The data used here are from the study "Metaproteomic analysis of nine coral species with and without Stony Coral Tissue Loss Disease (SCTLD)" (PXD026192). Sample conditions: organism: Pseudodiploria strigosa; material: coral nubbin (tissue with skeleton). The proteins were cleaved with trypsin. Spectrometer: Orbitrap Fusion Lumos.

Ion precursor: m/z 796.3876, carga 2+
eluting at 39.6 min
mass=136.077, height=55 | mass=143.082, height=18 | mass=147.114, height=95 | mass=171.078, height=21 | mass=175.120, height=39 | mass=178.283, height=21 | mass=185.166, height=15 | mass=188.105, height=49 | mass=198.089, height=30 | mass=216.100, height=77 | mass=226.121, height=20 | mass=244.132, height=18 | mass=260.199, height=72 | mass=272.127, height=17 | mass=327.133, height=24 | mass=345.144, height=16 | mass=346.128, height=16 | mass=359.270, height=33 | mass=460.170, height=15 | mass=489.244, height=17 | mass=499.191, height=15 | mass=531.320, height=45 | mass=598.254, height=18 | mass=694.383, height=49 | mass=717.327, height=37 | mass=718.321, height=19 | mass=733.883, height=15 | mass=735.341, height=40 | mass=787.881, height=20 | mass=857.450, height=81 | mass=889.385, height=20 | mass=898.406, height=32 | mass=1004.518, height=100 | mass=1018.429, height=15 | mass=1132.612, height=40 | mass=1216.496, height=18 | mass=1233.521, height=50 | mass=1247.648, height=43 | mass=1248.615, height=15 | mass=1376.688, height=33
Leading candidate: DTENKFYYGDVLK [99%]
Mods: none
Molecular formula: C73H106N16O24
Theoretical neutral mass: 1590.7566 Da
Error: +2.5 ppm
Backbone bonds with an ion: 9 of 12
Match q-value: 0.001
Precursor neutral mass: 1590.761 Da
Order taken from the database: D1-E3, G9-D10
Annotated peaks: 147.114 -> y1 +K | 260.199 -> y2 +L | 359.270 -> y3 +V | 531.320 -> y5 +GD | 694.383 -> y6 +Y | 857.450 -> y7 +Y | 1004.518 -> y8 +F | 1132.612 -> y9 +K | 346.128 -> b3 +DTE | 460.170 -> b4 +N | 735.341 -> b6 +KF | 898.406 -> b7 +Y | 1233.521 -> b10 +YGD | 717.327 -> b6-H2O | 718.321 -> b6-NH3 | 1216.496 -> b10-NH3 | 787.881 -> p-NH3^2 | 272.127 -> internal GDV | 327.133 -> internal TEN-H2O | 345.144 -> internal TEN | 499.191 -> internal YYGD | 136.077 -> imm. Y